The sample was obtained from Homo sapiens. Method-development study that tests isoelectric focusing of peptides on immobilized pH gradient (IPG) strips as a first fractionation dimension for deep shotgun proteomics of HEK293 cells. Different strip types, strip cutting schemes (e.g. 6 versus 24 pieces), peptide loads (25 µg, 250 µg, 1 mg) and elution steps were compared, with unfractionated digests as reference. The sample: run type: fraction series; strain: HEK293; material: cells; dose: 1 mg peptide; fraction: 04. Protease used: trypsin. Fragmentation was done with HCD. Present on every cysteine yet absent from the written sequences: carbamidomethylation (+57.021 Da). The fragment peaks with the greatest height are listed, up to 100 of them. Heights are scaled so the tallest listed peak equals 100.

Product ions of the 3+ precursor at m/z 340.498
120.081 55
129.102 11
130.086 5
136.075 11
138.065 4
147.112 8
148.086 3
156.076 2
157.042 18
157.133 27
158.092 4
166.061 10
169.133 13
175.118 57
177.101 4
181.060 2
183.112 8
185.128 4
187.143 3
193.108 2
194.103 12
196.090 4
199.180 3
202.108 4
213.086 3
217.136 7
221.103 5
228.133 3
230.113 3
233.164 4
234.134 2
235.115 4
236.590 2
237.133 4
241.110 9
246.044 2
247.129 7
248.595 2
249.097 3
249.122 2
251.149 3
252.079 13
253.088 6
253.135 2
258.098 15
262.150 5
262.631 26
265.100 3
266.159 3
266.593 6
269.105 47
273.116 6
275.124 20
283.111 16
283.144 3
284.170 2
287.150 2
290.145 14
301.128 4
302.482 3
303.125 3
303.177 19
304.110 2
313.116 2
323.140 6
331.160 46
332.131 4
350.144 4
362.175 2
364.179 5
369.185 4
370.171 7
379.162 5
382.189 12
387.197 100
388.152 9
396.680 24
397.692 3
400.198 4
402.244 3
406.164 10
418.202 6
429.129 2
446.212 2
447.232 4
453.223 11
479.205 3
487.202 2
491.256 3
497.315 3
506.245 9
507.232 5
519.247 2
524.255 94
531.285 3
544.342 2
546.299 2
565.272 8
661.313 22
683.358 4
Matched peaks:
175.118 y_1
290.145 y_2
387.197 y_3
194.103 y_3 2+
524.255 y_4
262.631 y_4 2+
661.313 y_5
331.160 y_5 2+
396.680 y_6 2+
453.223 y_7 2+
302.482 y_7 3+
228.133 b_2
158.092 y_1-NH3
273.116 y_2-NH3
369.185 y_3-H2O
370.171 y_3-NH3
506.245 y_4-H2O
507.232 y_4-NH3
213.086 PD internal
241.110 MH-CO internal
247.129 HH-CO internal
269.105 MH internal
275.124 HH internal
350.144 HPD internal
382.189 LMH internal
406.164 MHH internal
487.202 HHPD internal
519.247 LMHH internal
Best match: (carb)-ALMHHPDR
Confidence: confident
Mods: carbamylation on the N-terminus
Formula: C42H66N16O12S
Calculated mass: 1018.4767 Da
Intensity explained: 56%
From protein: DnaJ homolog subfamily C member 7 (DNAJC7, Q99615)
Location: 405-412
Organism: Homo sapiens
Residues the ladder does not order: none